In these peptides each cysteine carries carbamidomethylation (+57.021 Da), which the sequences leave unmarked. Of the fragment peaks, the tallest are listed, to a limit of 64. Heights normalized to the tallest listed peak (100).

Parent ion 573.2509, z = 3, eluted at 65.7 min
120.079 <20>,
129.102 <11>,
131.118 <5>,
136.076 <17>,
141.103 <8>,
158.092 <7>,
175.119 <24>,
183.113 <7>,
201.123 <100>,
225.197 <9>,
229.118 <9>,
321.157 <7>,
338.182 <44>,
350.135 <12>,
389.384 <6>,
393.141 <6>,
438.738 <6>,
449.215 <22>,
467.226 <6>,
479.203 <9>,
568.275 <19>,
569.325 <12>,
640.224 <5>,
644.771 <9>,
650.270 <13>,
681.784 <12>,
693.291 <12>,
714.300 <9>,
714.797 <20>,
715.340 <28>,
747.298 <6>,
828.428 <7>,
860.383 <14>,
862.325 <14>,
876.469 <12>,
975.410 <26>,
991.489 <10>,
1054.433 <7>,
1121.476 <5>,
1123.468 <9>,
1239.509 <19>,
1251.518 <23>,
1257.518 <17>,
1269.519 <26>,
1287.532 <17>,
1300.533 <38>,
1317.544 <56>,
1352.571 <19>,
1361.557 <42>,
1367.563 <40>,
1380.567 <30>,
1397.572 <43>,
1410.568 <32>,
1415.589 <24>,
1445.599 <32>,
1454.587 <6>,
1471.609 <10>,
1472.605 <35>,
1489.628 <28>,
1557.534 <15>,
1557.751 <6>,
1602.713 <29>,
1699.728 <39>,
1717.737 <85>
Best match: not identified

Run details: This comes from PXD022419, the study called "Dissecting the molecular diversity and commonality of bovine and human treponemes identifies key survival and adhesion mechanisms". Proteins were proteolysed with trypsin. Instrument: Q Exactive.